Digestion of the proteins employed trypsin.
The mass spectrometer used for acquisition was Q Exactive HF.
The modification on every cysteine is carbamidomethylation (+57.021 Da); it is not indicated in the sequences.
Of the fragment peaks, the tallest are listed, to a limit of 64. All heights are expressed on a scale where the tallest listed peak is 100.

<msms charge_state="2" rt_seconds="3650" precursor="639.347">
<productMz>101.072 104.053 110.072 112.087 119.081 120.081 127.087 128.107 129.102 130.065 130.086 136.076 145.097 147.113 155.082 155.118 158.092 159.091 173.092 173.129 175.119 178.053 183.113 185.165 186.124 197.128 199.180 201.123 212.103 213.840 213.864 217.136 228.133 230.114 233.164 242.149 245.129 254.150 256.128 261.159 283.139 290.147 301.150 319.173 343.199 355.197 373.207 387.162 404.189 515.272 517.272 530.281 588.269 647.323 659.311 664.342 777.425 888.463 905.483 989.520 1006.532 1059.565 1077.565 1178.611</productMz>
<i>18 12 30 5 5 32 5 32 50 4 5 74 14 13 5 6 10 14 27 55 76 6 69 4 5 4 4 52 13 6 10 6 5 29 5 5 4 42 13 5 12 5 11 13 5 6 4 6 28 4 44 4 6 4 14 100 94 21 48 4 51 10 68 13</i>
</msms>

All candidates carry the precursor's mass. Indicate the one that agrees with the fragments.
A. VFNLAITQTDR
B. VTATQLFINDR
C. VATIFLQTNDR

Choose B, VTATQLFINDR.

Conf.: 0.99
Interpreted peaks: [(101.072, "imm. Q"), (112.087, "imm. R-17"), (120.081, "imm. F"), (145.097, "internal TA-28"), (155.082, "internal TA-18"), (158.092, "y(1)-17"), (173.092, "internal TA"), (173.129, "a(2)"), (175.119, "y(1)"), (183.113, "b(2)-18"), (201.123, "b(2)"), (212.103, "internal TQ-18"), (228.133, "internal IN"), (230.114, "internal TQ"), (233.164, "internal LF-28"), (242.149, "internal QL"), (254.150, "b(3)-18"), (261.159, "internal LF"), (283.139, "internal ATQ-18"), (290.147, "y(2)"), (301.150, "internal ATQ"), (343.199, "internal TQL"), (355.197, "b(4)-18"), (373.207, "b(4)"), (387.162, "y(3)-17"), (404.189, "y(3)"), (517.272, "y(4)"), (530.281, "y(9)-18^2+"), (664.342, "y(5)"), (777.425, "y(6)"), (888.463, "y(7)-17"), (905.483, "y(7)"), (1006.532, "y(8)"), (1059.565, "y(9)-18"), (1077.565, "y(9)"), (1178.611, "y(10)")]